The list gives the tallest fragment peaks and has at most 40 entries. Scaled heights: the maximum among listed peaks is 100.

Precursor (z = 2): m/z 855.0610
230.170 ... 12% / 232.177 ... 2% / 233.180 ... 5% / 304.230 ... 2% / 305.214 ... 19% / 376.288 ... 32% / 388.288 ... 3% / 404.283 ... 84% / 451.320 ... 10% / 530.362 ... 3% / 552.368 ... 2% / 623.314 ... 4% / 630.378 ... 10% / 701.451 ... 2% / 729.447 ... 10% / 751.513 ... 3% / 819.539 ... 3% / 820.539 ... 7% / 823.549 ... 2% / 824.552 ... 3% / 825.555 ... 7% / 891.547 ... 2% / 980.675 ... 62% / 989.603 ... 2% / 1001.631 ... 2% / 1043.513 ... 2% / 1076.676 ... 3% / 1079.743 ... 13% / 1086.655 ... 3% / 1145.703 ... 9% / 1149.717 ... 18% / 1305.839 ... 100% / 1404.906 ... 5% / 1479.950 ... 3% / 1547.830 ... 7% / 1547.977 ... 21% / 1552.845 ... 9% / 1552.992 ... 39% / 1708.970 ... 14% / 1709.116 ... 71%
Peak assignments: 451.320 y1, 980.675 y3, 1079.743 y4, 1305.839 y6, 404.283 b1, 630.378 b3, 729.447 b4, 376.288 a1, 701.451 a4, 1709.116 precursor, 530.362 internal PK(tmtpro), 305.214 whole tag
Sequence: (tmtpro)-VPEVPK(tmtpro)K(tmtpro) [fair]

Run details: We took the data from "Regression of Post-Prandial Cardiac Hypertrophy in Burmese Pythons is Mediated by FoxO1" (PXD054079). This one is from Python bivittatus. Sample conditions: material: heart ventricle tissue; mixed: pooled feeding timepoints (TMT multiplex). For digestion, trypsin was used. Note that the instrument was Q Exactive HF-X. These are deconvoluted peaks, so an ion of higher charge, the precursor included, can appear at its 1+ m/z.